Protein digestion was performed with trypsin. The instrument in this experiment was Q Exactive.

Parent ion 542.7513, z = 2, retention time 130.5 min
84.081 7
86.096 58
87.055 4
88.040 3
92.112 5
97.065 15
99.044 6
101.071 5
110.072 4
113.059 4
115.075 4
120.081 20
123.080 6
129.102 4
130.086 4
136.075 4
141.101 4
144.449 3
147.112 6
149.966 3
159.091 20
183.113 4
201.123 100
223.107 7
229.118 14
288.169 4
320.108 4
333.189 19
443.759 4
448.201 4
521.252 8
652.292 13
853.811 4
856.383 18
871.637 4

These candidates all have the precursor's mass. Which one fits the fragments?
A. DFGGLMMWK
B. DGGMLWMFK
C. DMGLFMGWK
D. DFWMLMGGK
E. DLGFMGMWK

DLGFMGMWK, candidate E. The number of matched b and y ions is 2 for A, 1 for B, 3 for C, 1 for D and 6 for E.

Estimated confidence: secure
Peaks accounted for: 147.112 -> y1+, 333.189 -> y2+, 521.252 -> y4+, 652.292 -> y5+, 856.383 -> y7+, 229.118 -> b2+, 129.102 -> y1-H2O+, 130.086 -> y1-NH3+, 88.040 -> a1+, 201.123 -> a2+, 320.108 -> int(MGM), 84.081 -> imm(K-NH3), 86.096 -> imm(L/I), 120.081 -> imm(F), 159.091 -> imm(W)